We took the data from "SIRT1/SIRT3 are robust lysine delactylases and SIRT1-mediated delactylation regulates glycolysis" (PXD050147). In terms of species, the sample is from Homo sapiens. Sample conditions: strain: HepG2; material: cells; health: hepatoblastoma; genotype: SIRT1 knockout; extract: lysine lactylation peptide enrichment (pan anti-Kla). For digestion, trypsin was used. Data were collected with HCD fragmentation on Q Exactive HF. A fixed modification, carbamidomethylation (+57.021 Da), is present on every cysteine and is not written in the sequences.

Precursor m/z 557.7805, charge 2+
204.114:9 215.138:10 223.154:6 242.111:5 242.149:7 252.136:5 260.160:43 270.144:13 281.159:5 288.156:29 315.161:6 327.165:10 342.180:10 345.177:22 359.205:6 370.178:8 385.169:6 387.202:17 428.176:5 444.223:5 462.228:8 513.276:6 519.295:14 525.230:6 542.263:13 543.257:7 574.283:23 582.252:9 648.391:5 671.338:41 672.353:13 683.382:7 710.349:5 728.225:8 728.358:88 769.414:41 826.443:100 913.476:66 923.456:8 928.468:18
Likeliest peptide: WK(lac)GPPGSADK - 0.40
Labelled peaks:
* 242.111 = int PGS
* 252.136 = int GPP
* 327.165 = y7-H2O 2+
* 359.205 = a2
* 370.178 = b2-NH3
* 387.202 = b2
* 428.176 = int PGSAD
* 444.223 = b3
* 525.230 = int PPGSAD
* 574.283 = y6
* 671.338 = y7
* 710.349 = y8-H2O
* 728.358 = y8
* 928.468 = y9